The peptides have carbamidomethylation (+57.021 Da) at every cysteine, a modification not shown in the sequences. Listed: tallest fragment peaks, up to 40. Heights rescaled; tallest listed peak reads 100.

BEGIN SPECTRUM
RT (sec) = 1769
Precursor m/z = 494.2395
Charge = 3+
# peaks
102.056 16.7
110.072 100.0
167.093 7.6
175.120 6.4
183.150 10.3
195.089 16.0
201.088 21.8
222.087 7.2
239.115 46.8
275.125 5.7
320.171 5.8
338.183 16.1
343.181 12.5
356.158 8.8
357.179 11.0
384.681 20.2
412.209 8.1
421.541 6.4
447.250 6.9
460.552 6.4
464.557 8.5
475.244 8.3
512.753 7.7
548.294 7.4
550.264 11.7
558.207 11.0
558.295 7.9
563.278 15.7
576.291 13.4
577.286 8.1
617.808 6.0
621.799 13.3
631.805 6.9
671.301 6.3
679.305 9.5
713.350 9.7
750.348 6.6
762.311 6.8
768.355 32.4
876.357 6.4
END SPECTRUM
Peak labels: imm(H) at 110.072, b2+ at 239.115, y7+ at 768.355, y2-H2O+ at 201.088, y7++ at 384.681, imm(E) at 102.056, b3+ at 338.183, b10++ at 563.278, b5+ at 576.291, y11++ at 621.799, internal PLSDH at 550.264, b6++ at 357.179, b6+ at 713.350, internal PLSDHE at 679.305, y3+ at 356.158, internal HVTH at 475.244, a5+ at 548.294, b11++ at 631.805, y7-H2O+ at 750.348, y12+++ at 460.552, y6+ at 671.301, b3-H2O+ at 320.171, internal HH at 275.125
Peptide call: THVTHHPLSDHEA
Reliability: weak
Other possibilities: THVTHHPISDHEA - weak
Neutral mass: 1479.697 Da

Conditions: Source organism: Homo sapiens. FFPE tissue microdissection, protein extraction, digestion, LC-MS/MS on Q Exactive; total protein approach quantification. Sample conditions: material: colorectal tissue, microdissected cells (FFPE); clinical group: cancer. Precursors were fragmented using HCD.